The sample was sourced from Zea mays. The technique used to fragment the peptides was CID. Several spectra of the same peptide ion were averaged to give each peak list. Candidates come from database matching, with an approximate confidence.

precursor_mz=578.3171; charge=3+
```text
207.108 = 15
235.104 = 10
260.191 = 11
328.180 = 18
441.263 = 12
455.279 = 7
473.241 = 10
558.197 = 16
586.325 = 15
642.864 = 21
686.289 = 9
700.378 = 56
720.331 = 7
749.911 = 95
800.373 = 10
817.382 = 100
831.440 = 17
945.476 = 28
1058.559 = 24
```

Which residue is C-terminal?
Lysine (K).

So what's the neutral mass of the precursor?
Neutral mass: 1731.929 Da; formula: (m/z − 1.00728) × 3.

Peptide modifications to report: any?
No, there is none to report.

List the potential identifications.
* AYVDLILKPSEEDLK (near certain, 99%)

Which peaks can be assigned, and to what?
a2+ 207.11
b2+ 235.10
y2+ 260.19
internal-VDL 328.18
internal-VDLI 441.26
internal-DLIL 455.28
y8++ 473.24
internal-PSEED 558.20
y10++ 586.33
y11++ 642.86
y12++ 700.38
y6+ 720.33
y13++ 749.91
y7+ 817.38
y14++ 831.44
y8+ 945.48
y9+ 1058.56

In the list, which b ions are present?
b2.